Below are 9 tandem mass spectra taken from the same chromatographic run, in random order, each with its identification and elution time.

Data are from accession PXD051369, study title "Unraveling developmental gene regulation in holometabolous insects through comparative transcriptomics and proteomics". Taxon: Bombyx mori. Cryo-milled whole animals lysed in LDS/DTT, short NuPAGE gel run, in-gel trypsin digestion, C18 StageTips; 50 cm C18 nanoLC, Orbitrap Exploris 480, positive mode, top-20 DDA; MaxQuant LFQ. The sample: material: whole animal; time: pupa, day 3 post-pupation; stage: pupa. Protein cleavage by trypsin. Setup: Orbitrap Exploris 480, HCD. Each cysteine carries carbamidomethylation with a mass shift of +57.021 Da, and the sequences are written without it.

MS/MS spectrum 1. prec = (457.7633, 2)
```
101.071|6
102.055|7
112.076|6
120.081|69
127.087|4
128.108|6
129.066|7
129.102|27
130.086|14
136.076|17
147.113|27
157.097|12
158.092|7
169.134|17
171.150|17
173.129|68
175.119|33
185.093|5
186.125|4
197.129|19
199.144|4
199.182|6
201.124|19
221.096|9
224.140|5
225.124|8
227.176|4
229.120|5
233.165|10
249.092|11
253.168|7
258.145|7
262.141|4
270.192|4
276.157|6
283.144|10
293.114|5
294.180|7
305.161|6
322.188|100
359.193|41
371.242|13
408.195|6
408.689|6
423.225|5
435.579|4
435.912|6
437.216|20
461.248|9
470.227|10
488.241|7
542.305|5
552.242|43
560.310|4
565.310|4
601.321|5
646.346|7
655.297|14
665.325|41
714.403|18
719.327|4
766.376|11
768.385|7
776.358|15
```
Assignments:
* 147.113 = y1 +K
* 262.141 = y2 +D
* 359.193 = y3 +P
* 488.241 = y4 +E
* 601.321 = y5 +I
* 714.403 = y6 +L
* 201.124 = b2 +TV
* 129.102 = y1-H2O
* 130.086 = y1-NH3
* 470.227 = y4-H2O
* 173.129 = a2
* 102.055 = imm. E
Candidate sequences:
1) TVLIEPDK - 99%
Recorded at 50.3 min

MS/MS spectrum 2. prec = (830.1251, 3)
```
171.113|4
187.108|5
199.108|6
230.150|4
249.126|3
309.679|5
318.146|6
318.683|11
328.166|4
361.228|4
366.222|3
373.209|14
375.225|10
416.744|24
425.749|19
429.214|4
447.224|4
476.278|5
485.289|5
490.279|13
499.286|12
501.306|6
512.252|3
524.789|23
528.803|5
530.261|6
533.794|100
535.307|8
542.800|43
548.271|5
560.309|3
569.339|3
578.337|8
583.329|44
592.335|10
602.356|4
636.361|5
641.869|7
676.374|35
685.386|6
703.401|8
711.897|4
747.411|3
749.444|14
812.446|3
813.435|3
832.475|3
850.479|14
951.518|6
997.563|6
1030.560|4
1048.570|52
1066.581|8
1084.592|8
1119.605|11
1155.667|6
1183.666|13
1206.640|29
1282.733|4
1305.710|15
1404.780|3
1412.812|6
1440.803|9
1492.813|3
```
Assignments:
* 373.209 = y3 +PEK
* 187.108 = y3^2
* 501.306 = y4 +K
* 602.356 = y5 +T
* 703.401 = y6 +T
* 951.518 = y8 +TF
* 1048.570 = y9 +P
* 524.789 = y9^2
* 1119.605 = y10 +A
* 560.309 = y10^2
* 1206.640 = y11 +S
* 1305.710 = y12 +V
* 1404.780 = y13 +V
* 535.307 = b4
* 636.361 = b5 +T
* 318.683 = b5^2
* 749.444 = b6 +I
* 375.225 = b6^2
* 425.749 = b7^2 +T
* 997.563 = b8 +F
* 499.286 = b8^2
* 1084.592 = b9 +S
* 542.800 = b9^2
* 1183.666 = b10 +V
* 592.335 = b10^2
* 1282.733 = b11 +V
* 641.869 = b11^2
* 685.386 = b12^2 +S
* 1440.803 = b13 +A
* 1030.560 = y9-H2O
* 309.679 = b5-H2O^2
* 366.222 = b6-H2O^2
* 832.475 = b7-H2O
* 416.744 = b7-H2O^2
* 490.279 = b8-H2O^2
* 1066.581 = b9-H2O
* 533.794 = b9-H2O^2
* 583.329 = b10-H2O^2
* 676.374 = b12-H2O^2
* 711.897 = b13-H2O^2
* 1155.667 = a10
* 1412.812 = a13
* 171.113 = internal PT-CO
* 199.108 = internal PT
* 230.150 = internal TK
* 249.126 = internal TF
* 447.224 = internal PTFT
* 548.271 = internal PTFTT
Candidate sequences:
1) RLQHTITFSVVSAPTFTTKPEK - 99%
Recorded at 73.8 min

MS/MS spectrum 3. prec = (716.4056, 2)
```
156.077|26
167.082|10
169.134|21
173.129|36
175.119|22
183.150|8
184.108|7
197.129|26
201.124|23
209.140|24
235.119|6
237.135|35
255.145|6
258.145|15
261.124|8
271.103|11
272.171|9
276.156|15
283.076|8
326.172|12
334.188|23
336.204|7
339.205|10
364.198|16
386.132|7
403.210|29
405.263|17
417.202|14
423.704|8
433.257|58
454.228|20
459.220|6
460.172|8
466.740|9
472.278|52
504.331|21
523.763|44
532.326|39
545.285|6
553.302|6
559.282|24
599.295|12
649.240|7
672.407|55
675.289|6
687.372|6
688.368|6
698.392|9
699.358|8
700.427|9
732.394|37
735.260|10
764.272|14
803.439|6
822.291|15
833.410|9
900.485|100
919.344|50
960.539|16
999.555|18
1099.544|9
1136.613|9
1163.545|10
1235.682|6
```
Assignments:
* 276.156 = y2 +EK
* 472.278 = y4 +PV
* 732.394 = y6 +PY
* 803.439 = y7 +A
* 900.485 = y8 +P
* 999.555 = y9 +V
* 1136.613 = y10 +H
* 1235.682 = y11 +V
* 197.129 = b2 +VP
* 433.257 = b4 +VH
* 532.326 = b5 +V
* 960.539 = b9
* 258.145 = y2-H2O
* 169.134 = a2
* 405.263 = a4
* 504.331 = a5
* 326.172 = internal PVE
* 334.188 = internal PVH
* 336.204 = internal VHV
Candidate sequences:
1) VPVHVPAPYPVEK - 99%
Likely interfering peptide: SLFHNPHVNALPSGYEDDH/3 at m/z 717.00, with y1 156.077, b2 201.124, y2 271.103, y3 386.132, b5 599.295, y6 735.260, y7 822.291, b7 833.410, y8 919.344
Recorded at 65.8 min

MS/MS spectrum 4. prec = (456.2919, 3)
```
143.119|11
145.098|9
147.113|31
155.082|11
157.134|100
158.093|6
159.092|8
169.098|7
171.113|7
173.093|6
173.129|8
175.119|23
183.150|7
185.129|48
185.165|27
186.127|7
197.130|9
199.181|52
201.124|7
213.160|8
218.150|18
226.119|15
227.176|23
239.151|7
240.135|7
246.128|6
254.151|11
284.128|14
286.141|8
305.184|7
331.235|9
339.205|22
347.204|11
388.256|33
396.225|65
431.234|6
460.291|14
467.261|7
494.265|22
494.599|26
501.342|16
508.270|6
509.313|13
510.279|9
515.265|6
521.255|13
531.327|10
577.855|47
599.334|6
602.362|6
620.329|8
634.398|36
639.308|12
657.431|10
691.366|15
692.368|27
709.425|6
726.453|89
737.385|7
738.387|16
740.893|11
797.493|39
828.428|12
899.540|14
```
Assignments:
* 175.119 = y1 +R
* 347.204 = y3 +TA
* 460.291 = y4 +L
* 531.327 = y5 +A
* 602.362 = y6 +A
* 899.540 = y9 +PLS
* 577.855 = y11^2 +VR
* 634.398 = y12^2 +L
* 213.160 = b2 +VL
* 158.093 = y1-NH3
* 185.165 = a2
Candidate sequences:
1) VLVRPLSAALTAR - 99%
Recorded at 72.3 min

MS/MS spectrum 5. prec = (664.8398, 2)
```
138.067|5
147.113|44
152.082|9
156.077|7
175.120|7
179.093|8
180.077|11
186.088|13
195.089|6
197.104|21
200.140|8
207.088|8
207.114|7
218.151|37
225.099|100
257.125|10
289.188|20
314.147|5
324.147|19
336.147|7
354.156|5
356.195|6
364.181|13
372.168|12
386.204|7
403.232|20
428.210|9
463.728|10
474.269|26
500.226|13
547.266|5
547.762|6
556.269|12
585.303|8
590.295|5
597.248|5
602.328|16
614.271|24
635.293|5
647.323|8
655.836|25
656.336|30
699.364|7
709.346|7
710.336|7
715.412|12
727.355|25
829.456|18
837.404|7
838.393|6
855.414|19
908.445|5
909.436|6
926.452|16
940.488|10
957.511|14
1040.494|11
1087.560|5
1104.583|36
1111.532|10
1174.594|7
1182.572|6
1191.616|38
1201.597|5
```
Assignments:
* 147.113 = y1 +K
* 218.151 = y2 +A
* 289.188 = y3 +A
* 403.232 = y4 +N
* 474.269 = y5 +A
* 602.328 = y6 +Q
* 715.412 = y7 +L
* 829.456 = y8 +N
* 957.511 = y9 +Q
* 1104.583 = y10 +F
* 1191.616 = y11 +S
* 225.099 = b2 +HS
* 372.168 = b3 +F
* 500.226 = b4 +Q
* 614.271 = b5 +N
* 727.355 = b6 +L
* 364.181 = b6^2
* 855.414 = b7 +Q
* 428.210 = b7^2
* 926.452 = b8 +A
* 463.728 = b8^2
* 1040.494 = b9 +N
* 1111.532 = b10 +A
* 556.269 = b10^2
* 1182.572 = b11 +A
* 200.140 = y2-H2O
* 386.204 = y4-NH3
* 585.303 = y6-NH3
* 940.488 = y9-NH3
* 1087.560 = y10-NH3
* 1174.594 = y11-NH3
* 207.088 = b2-H2O
* 354.156 = b3-H2O
* 597.248 = b5-NH3
* 709.346 = b6-H2O
* 837.404 = b7-H2O
* 838.393 = b7-NH3
* 908.445 = b8-H2O
* 547.266 = b10-H2O^2
* 547.762 = b10-NH3^2
* 197.104 = a2
* 699.364 = a6
* 655.836 = prec-H2O^2
* 186.088 = internal AN
* 257.125 = internal ANA
* 314.147 = internal QAN
* 356.195 = internal QNL
* 656.336 = prec-H2O^2 13C
Candidate sequences:
1) HSFQNLQANAAK - 99%
Recorded at 35.2 min

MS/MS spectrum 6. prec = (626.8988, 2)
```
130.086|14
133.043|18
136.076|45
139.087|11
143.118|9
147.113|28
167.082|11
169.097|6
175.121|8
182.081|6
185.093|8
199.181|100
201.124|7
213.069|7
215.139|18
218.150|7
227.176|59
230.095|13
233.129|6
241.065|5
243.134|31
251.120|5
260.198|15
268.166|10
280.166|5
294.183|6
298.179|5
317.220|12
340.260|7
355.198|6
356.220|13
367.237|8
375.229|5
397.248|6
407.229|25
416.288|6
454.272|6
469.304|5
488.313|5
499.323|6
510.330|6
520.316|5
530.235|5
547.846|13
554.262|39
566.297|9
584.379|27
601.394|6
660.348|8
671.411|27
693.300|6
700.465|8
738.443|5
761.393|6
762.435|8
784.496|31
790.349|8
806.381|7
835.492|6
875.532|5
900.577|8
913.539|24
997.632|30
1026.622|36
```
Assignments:
* 147.113 = y1 +K
* 218.150 = y2 +A
* 317.220 = y3 +V
* 416.288 = y4 +V
* 584.379 = y6 +PA
* 671.411 = y7 +S
* 784.496 = y8 +L
* 913.539 = y9 +E
* 1026.622 = y10 +L
* 227.176 = b2 +LI
* 340.260 = b3 +L
* 469.304 = b4 +E
* 130.086 = y1-NH3
* 201.124 = y2-NH3
* 199.181 = a2
* 167.082 = internal SP-H2O
* 169.097 = internal PA
* 185.093 = internal SP
* 215.139 = internal LE-CO
* 243.134 = internal LE
* 268.166 = internal PAV
* 280.166 = internal LSP-H2O
* 298.179 = internal LSP
* 355.198 = internal SPAV
* 356.220 = internal ILE
* 367.237 = internal PAVV
Candidate sequences:
1) LILELSPAVVAK - 99%
Likely interfering peptide: CPPSIVLIDLK/2 at m/z 627.86, with y2 260.198, y5 601.394, y6 700.465, y8 900.577, y9 997.632
Recorded at 100.2 min

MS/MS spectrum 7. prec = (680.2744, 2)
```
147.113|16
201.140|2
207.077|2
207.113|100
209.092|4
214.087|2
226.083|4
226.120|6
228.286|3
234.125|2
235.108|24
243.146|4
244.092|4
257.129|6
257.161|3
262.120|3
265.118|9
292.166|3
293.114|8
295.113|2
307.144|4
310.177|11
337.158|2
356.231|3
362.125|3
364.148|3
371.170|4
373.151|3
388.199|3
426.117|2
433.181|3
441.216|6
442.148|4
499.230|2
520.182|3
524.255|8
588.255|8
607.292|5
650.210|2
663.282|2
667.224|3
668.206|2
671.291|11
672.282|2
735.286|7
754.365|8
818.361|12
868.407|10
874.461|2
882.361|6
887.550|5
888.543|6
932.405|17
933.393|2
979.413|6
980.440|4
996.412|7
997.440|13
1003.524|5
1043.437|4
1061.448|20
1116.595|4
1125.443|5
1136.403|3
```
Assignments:
* 147.113 = y1 +K
* 310.177 = y2 +Y
* 441.216 = y3 +M
* 588.255 = y4 +M[Oxidation]
* 735.286 = y5 +M[Oxidation]
* 882.361 = y6 +F
* 996.412 = y7 +N
* 1125.443 = y8 +E
* 235.108 = b2 +AY
* 364.148 = b3 +E
* 292.166 = y2-H2O
* 524.255 = y4-CH4SO
* 671.291 = y5-CH4SO
* 818.361 = y6-CH4SO
* 932.405 = y7-CH4SO
* 1061.448 = y8-CH4SO
* 207.113 = a2
* 226.083 = internal EN-H2O
* 234.125 = internal NF-CO
* 244.092 = internal EN
* 262.120 = internal NF
* 265.118 = internal YE-CO
* 293.114 = internal YE
* 295.113 = internal FM[Oxidation]
* 426.117 = internal M[Oxidation]M[Oxidation]M
* 442.148 = internal FM[Oxidation]M[Oxidation]
Candidate sequences:
1) AYENFM[Oxidation]M[Oxidation]MYK - 90%
2) AYENFM[Oxidation]MM[Oxidation]YK - 5%
These differ only in where the modification sits.
Recorded at 62.2 min

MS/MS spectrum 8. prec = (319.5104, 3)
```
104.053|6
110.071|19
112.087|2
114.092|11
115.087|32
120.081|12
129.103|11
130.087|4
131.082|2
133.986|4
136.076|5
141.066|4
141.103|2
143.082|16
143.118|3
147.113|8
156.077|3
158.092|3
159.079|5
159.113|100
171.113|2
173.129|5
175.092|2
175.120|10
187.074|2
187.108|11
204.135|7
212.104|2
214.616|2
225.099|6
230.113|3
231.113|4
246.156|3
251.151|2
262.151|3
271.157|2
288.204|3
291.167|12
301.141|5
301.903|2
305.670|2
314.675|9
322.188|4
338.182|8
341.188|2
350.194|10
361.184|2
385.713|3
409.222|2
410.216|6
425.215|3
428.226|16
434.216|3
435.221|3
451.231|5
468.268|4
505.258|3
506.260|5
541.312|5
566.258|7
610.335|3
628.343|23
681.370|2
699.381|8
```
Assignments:
* 147.113 = y1 +K
* 204.135 = y2 +G
* 291.167 = y3 +S
* 428.226 = y4 +H
* 214.616 = y4^2
* 541.312 = y5 +L
* 271.157 = y5^2
* 628.343 = y6 +S
* 314.675 = y6^2
* 699.381 = y7 +A
* 350.194 = y7^2
* 385.713 = y8^2 +A
* 187.108 = b2 +SV
* 129.103 = y1-H2O
* 130.087 = y1-NH3
* 410.216 = y4-H2O
* 262.151 = y5-H2O^2
* 610.335 = y6-H2O
* 305.670 = y6-H2O^2
* 681.370 = y7-H2O
* 341.188 = y7-H2O^2
* 159.113 = a2
* 115.087 = internal AA-CO
* 131.082 = internal AS-CO
* 141.066 = internal AS-H2O
* 143.082 = internal AA
* 143.118 = internal VA-CO
* 159.079 = internal AS
* 171.113 = internal VA
* 212.104 = internal AAS-H2O
* 225.099 = internal HS
* 230.113 = internal AAS
* 251.151 = internal LH
* 338.182 = internal SLH
* 409.222 = internal ASLH
* 425.215 = internal SLHS
* 110.071 = imm. H
Candidate sequences:
1) SVAASLHSGK - 99%
Recorded at 24.3 min

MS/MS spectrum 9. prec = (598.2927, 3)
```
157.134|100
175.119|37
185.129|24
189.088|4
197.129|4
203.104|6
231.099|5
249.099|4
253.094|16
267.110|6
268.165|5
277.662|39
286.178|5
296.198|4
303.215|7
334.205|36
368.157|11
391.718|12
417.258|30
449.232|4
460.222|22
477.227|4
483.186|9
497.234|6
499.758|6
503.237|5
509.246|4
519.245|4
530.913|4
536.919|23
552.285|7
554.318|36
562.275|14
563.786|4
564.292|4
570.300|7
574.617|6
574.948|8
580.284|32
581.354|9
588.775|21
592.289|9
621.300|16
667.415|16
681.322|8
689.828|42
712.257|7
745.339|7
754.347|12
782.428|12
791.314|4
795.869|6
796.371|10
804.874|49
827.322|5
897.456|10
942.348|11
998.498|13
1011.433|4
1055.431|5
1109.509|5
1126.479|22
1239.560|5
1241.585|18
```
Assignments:
* 175.119 = y1 +R
* 303.215 = y2 +K
* 417.258 = y3 +N
* 554.318 = y4 +H
* 277.662 = y4^2
* 334.205 = y5^2 +I
* 782.428 = y6 +D
* 391.718 = y6^2
* 897.456 = y7 +D
* 449.232 = y7^2
* 998.498 = y8 +T
* 499.758 = y8^2
* 563.786 = y9^2 +Q
* 1241.585 = y10 +D
* 621.300 = y10^2
* 689.828 = y11^2 +H
* 754.347 = y12^2 +E
* 503.237 = y12^3
* 804.874 = y13^2 +T
* 536.919 = y13^3
* 574.617 = y14^3 +I
* 185.129 = b2 +AI
* 286.178 = b3 +T
* 552.285 = b5 +EH
* 1011.433 = b9
* 1126.479 = b10 +D
* 1239.560 = b11 +I
* 681.322 = y11-NH3^2
* 745.339 = y12-H2O^2
* 795.869 = y13-H2O^2
* 268.165 = b3-H2O
* 157.134 = a2
* 592.289 = prec-H2O^3
* 203.104 = internal TE-CO
* 231.099 = internal TE
* 249.099 = internal EH-H2O
* 253.094 = internal HD
* 267.110 = internal EH
* 368.157 = internal TEH
* 483.186 = internal TEHD
* 564.292 = y9^2 13C
* 574.948 = y14^3 13C
* 796.371 = y13-H2O^2 13C
Candidate sequences:
1) AITEHDQTDDIHNKR - 99%
Recorded at 21.0 min